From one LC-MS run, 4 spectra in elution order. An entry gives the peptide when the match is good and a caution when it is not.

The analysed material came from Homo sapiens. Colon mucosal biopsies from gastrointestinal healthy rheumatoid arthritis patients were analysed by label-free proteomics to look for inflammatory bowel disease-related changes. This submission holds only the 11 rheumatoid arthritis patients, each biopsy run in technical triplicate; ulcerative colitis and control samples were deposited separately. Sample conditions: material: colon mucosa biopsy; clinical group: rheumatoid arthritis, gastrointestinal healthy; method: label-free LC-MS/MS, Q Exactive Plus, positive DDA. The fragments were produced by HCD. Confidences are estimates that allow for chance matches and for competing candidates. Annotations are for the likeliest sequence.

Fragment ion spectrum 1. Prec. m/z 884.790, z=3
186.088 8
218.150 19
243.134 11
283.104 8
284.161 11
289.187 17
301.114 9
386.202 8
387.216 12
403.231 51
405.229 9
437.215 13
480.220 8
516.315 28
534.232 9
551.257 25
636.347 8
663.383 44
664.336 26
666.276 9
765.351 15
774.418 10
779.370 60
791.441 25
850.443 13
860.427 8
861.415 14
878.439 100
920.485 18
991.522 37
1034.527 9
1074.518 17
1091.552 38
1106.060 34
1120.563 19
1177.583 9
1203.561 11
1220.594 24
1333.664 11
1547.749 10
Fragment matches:
  218.15 y2
  289.19 y3
  403.23 y4
  516.32 y5
  663.38 y6
  791.44 y7
  920.49 y8
  1034.53 y9
  1091.55 y10
  1220.59 y11
  1333.66 y12
  386.20 y4-NH3
  774.42 y7-NH3
  1074.52 y10-NH3
  1203.56 y11-NH3
  186.09 internal NA
  243.13 internal IE
  283.10 internal EGN-H2O
  301.11 internal EGN
  437.22 internal LGEH
Best candidate: [Carbamyl]-QVRLGEHNIEVLEGNEQFINAAK picked at isotope +1
Confidence: 0.85
Close rivals: [Carbamyl]-QVRLGEHN[Deamidated]IEVLEGNEQFINAAK, probability 0.05
Modifications: carbamylation on the N-terminus
Share of listed intensity explained: 46%
Neutral mass: 2651.348 Da (M+1 peak)

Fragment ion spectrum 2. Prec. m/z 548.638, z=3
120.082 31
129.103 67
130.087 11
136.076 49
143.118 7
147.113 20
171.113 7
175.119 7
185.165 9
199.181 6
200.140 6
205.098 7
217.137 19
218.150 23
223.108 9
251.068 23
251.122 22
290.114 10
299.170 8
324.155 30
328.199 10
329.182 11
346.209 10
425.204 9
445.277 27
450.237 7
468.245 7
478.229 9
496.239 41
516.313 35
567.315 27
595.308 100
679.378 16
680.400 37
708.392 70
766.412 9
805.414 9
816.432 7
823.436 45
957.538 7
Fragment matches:
  147.11 y1
  218.15 y2
  346.21 y3
  445.28 y4
  516.31 y5
  679.38 y6
  766.41 y7
  823.44 y8
  324.16 b3
  425.20 b4
  496.24 b5
  595.31 b6
  708.39 b7
  129.10 y1-H2O
  130.09 y1-NH3
  200.14 y2-H2O
  328.20 y3-H2O
  329.18 y3-NH3
  805.41 y8-H2O
  478.23 b5-H2O
  468.25 a5
  567.32 a6
  680.40 a7
  143.12 internal AV-CO
  171.11 internal AV
  299.17 internal AVQ
  136.08 imm Y
Best candidate: PPETAVLLGSYAVQAK
Confidence: 0.99
Modifications: none
Share of listed intensity explained: 81%
Protein match: Ezrin (EZR, P15311)
Neutral mass: 1642.892 Da

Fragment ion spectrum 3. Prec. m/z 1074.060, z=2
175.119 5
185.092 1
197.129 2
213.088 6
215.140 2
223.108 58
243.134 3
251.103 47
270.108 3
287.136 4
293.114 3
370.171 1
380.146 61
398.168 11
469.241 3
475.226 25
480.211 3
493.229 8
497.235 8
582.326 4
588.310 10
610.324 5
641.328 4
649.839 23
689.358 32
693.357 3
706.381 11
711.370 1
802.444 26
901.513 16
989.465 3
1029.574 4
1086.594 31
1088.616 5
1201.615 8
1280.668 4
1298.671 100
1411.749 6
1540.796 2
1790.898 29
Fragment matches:
  175.12 y1
  475.23 y4
  588.31 y5
  689.36 y6
  802.44 y7
  901.51 y8
  1029.57 y9
  1086.59 y10
  1201.62 y11
  1298.67 y12
  649.84 y12^2
  1411.75 y13
  706.38 y13^2
  1540.80 y14
  1790.90 y16
  287.14 y2-NH3
  1280.67 y12-H2O
  641.33 y12-NH3^2
  185.09 internal PD-CO
  197.13 internal IT-H2O
  213.09 internal PD
  215.14 internal IT
  223.11 internal SY-CO
  243.13 internal EL
  251.10 internal SY
  270.11 internal PDG
  293.11 internal YE
  380.15 internal SYE
  398.17 internal PDGQ
  493.23 internal SYEL
  497.24 internal PDGQV
  610.32 internal PDGQVI
Best candidate: VEKSYELPDGQVITIGNER
Confidence: 0.99
Modifications: none
Share of listed intensity explained: 96%
Protein match: Putative beta-actin-like protein 3 (POTEKP, Q9BYX7)
Neutral mass: 2146.105 Da

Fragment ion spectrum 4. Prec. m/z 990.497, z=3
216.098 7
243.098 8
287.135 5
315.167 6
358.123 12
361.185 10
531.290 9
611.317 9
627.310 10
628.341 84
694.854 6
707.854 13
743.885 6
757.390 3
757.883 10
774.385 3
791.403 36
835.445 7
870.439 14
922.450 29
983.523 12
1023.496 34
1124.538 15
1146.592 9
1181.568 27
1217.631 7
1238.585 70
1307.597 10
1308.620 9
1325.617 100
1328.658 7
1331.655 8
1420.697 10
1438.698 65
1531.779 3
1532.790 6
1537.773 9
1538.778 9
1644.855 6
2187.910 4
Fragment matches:
  361.19 y3
  531.29 y5
  628.34 y6
  791.40 y7
  922.45 y8
  1023.50 y9
  1124.54 y10
  1181.57 y11
  1238.59 y12
  1325.62 y13
  1438.70 y14
  1537.77 y15
  1531.78 b13
  1644.86 b14
  611.32 y6-NH3
  774.39 y7-NH3
  1307.60 y13-H2O
  1420.70 y14-H2O
  707.85 b12-H2O^2
  757.39 b13-H2O^2
  757.88 b13-NH3^2
  1331.66 b25-H2O^2
  216.10 internal GGT
  315.17 internal LSGG
  1532.79 b13 M+1
  1538.78 y15 M+1
Best candidate: DIDIRKDLYAN[Deamidated]NVLSGGTTMYPGIADR
Confidence: 0.55
Close rivals: DIDIRKDLYANN[Deamidated]VLSGGTTMYPGIADR, probability 0.35
Neutral mass: 2968.469 Da